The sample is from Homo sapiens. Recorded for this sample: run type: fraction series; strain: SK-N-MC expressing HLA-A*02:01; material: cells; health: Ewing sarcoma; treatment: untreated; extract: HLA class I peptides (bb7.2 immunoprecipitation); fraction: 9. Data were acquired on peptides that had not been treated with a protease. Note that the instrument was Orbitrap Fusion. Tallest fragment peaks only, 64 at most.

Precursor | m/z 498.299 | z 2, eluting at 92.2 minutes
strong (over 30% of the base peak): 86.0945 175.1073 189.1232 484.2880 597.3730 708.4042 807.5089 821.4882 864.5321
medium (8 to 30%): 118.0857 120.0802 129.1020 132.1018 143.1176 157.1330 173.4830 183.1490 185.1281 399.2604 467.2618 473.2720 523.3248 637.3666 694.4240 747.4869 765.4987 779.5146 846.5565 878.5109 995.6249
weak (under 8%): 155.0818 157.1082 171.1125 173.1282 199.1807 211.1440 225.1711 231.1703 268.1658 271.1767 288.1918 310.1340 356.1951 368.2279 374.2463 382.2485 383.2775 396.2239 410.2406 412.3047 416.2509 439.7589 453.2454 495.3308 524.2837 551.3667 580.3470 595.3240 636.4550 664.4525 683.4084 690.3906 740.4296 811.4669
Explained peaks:
  86.09 imm. L/I
  118.09 y1
  157.13 a2
  175.11 y2
  185.13 b2
  268.17 internal GPL
  288.19 y3
  396.22 internal PLGGA
  410.24 b5
  416.25 y5
  473.27 y6
  495.33 a6
  523.32 b6
  580.35 b7
  637.37 b8
  683.41 y8
  690.39 b9-H2O
  708.40 b9
  740.43 y9
  811.47 y10
  821.49 b10
  878.51 b11
Proposed peptide: ALAGPLGGALGV (very strong, 99%)
Modified residues: none
Chemical formula: C45H78N12O13
Intensity explained: 36%
Bonds covered: 10 of 11
Protein's organism: Homo sapiens
Measured neutral mass: 994.583 Da
Residues the ladder does not order: A1-L2
Likely also present: RLLPALTVL/2 at m/z 498.34, with y1 132.10, y2 231.17, b3 383.28, b5 551.37, b6 664.45, b7 765.50